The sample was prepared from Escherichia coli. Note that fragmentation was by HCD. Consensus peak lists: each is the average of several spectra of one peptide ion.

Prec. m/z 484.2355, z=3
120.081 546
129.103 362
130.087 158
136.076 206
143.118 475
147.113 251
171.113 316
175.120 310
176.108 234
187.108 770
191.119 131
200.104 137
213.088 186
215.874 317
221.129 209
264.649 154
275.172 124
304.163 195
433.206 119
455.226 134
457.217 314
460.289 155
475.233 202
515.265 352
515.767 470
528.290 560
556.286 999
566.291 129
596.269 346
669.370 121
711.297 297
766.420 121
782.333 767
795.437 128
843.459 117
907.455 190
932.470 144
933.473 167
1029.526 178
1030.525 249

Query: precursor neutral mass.
Take the m/z, subtract 1.00728, multiply what remains by 3, and you get 1449.685 Da.

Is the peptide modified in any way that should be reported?
Nope.

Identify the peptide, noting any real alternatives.
#1 ERGNVIADYEER - 99%

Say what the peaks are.
175.120 → y1 +R
304.163 → y2 +E
433.206 → y3 +E
596.269 → y4 +Y
711.297 → y5 +D
782.333 → y6 +A
457.217 → b4
556.286 → b5 +V
669.370 → b6 +I
528.290 → a5
136.076 → Imm-Y

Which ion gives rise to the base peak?
Assignment for m/z 556.286: b5, i.e. the first 5 residues (ERGNV), charge 1+.